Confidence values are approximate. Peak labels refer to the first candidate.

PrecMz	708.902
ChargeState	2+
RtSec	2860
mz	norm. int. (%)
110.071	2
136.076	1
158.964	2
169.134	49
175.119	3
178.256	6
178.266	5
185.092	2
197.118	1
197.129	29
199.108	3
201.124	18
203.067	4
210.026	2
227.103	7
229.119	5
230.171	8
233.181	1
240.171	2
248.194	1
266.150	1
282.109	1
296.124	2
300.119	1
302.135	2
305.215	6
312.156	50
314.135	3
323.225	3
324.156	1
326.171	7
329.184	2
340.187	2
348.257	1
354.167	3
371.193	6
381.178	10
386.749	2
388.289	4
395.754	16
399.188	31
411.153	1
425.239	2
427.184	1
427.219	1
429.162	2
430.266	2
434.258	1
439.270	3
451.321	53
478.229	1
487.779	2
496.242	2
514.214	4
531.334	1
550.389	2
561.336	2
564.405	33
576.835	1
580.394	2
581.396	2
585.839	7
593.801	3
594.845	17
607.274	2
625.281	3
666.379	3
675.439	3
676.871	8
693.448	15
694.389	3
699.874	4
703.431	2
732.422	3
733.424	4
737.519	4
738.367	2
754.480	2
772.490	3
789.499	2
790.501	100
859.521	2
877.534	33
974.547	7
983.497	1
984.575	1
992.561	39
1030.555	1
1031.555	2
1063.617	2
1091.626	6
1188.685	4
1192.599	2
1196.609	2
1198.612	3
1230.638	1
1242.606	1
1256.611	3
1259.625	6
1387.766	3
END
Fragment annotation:
451.321  y1 +K[+304.2071]
564.405  y2 +L
693.448  y3 +E
790.501  y4 +P
877.534  y5 +S
439.270  y5(2+)
992.561  y6 +D
1091.626  y7 +V
1188.685  y8 +P
594.845  y8(2+)
229.119  b2 +DI
326.171  b3 +P
425.239  b4 +V
675.439  y3-H2O
772.490  y4-H2O
859.521  y5-H2O
430.266  y5-H2O(2+)
974.547  y6-H2O
487.779  y6-H2O(2+)
585.839  y8-H2O(2+)
201.124  a2
169.134  internal PV-CO
185.092  internal SP
197.129  internal PV
199.108  internal PE-CO
203.067  internal DS
227.103  internal PE
282.109  internal DSP-H2O
296.124  internal SPE-H2O
300.119  internal DSP
302.135  internal VDS
312.156  internal PVD
314.135  internal SPE
340.187  internal PEL
399.188  internal PVDS
427.219  internal SPEL
429.162  internal DSPE
496.242  internal PVDSP
625.281  internal PVDSPE
305.215  whole tag
Plausible peptides:
* DIPVDSPELK[+304.2071] [0.99]
PTMs: a TMTpro tag on K10
Formula: C57[13C]7H106N12[15N]2O21
Intensity explained: 77%
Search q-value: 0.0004
Precursor neutral mass: 1415.789 Da
Order not shown by the fragments: D1-I2

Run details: The material is from Mus musculus. Sample details: material: heart. Digestion of the proteins employed trypsin. Spectra were recorded on Orbitrap Fusion Lumos using HCD fragmentation.